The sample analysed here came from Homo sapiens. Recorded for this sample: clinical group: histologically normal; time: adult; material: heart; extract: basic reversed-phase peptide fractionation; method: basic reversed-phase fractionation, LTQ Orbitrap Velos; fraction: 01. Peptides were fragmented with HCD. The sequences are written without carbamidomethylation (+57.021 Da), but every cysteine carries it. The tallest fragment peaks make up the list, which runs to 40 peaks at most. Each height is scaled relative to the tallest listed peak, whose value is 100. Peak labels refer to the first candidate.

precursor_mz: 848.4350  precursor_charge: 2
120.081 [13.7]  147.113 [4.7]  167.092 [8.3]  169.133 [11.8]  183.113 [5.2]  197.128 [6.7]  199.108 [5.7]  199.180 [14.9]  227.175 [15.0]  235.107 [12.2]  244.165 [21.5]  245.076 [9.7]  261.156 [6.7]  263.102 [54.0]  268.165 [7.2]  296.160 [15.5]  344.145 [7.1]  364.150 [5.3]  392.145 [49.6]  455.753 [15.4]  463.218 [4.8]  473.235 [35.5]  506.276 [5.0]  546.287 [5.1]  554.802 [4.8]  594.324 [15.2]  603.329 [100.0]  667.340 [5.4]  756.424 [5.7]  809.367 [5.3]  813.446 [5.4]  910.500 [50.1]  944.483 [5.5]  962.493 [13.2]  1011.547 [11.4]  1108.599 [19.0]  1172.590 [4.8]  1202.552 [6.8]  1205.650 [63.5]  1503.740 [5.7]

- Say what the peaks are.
  147.11 -> y1+ +K, 244.17 -> y2+ +P, 546.29 -> y6+, 756.42 -> y8+ +PI, 813.45 -> y9+ +G, 910.50 -> y10+ +P, 455.75 -> y10++, 1011.55 -> y11+ +T, 506.28 -> y11++, 1108.60 -> y12+ +P, 554.80 -> y12++, 1205.65 -> y13+ +P, 603.33 -> y13++, 263.10 -> b2+ +FD, 392.15 -> b3+ +E, 594.32 -> y13-H2O++, 235.11 -> a2+, 364.15 -> a3+, 169.13 -> int(VP-CO), 197.13 -> int(VP), 199.11 -> int(PT), 245.08 -> int(DE), 268.17 -> int(GPI), 296.16 -> int(PPT), 344.15 -> int(DEV), 120.08 -> Imm-F

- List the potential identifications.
  FDEVPPTPGPIASGSPK, probability 99%

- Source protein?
  Synaptopodin 2-like protein (SYNPO2L, Q9H987), residues 864 to 880.

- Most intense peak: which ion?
  The ion y13++ accounts for m/z 603.329: the last 13 residues (PPTPGPIASGSPK), charge 2+.

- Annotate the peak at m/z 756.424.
  The peak at m/z 756.424 comes from y8+, that is, the last 8 residues (PIASGSPK), charge 1+.

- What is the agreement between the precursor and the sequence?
  Taking 848.4331 as the calculated m/z, the error equals +2.3 ppm.